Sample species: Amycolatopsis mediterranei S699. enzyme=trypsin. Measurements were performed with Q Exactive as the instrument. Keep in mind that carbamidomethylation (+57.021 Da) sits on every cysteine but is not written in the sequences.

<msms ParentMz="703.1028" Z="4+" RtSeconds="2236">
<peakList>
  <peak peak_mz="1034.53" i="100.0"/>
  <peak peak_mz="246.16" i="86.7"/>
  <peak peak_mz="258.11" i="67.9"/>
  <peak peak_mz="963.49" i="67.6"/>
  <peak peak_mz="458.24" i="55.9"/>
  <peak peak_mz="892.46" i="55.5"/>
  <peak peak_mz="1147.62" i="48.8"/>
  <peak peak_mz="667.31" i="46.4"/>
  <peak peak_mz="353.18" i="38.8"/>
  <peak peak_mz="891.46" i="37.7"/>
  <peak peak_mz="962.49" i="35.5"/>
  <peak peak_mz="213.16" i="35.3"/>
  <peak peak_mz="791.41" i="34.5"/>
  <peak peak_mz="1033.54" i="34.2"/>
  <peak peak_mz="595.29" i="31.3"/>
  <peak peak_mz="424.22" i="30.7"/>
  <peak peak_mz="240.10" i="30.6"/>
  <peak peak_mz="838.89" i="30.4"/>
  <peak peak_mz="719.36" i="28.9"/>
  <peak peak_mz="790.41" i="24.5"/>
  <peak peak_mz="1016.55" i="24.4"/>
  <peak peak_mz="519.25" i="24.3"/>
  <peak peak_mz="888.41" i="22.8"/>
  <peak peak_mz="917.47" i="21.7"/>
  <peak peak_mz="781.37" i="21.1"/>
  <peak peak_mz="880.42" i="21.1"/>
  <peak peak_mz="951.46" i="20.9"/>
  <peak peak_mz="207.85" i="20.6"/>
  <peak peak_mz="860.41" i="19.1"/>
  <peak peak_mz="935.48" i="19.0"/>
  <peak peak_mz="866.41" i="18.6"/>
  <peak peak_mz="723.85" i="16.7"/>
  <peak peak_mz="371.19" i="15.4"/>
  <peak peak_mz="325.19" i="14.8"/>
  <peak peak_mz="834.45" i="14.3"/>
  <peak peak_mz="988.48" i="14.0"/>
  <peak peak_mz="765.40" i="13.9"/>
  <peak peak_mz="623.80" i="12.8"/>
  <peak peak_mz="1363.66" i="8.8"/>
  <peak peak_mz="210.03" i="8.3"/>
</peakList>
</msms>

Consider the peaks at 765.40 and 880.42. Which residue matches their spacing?
The spacing comes out at 115.02. That corresponds to aspartate (D), residue mass 115.03.

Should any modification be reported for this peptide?
No modifications to list.

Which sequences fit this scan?
LVEAGHQVTVVDDLSTGHADAVHPDAR - 99%

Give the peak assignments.
246.16 = y2 | 458.24 = y4 | 667.31 = y13++ | 213.16 = b2 | 595.29 = y5 | 838.89 = y16++ | 1016.55 = b10-H2O | 888.41 = y17++ | 917.47 = b9-H2O | 781.37 = y15++ | 880.42 = y8 | 951.46 = y9 | 935.48 = b9 | 866.41 = y25+++ | 723.85 = y14++ | 834.45 = b8 | 988.48 = y19++ | 765.40 = y7 | 623.80 = y12++ | 1363.66 = b13
Another precursor seems to contribute: EQIAATASISAADR (2+, m/z 702.36): 258.11 = b2 | 371.19 = b3 | 519.25 = y5 | 719.36 = y7 | 891.46 = y9 | 962.49 = y10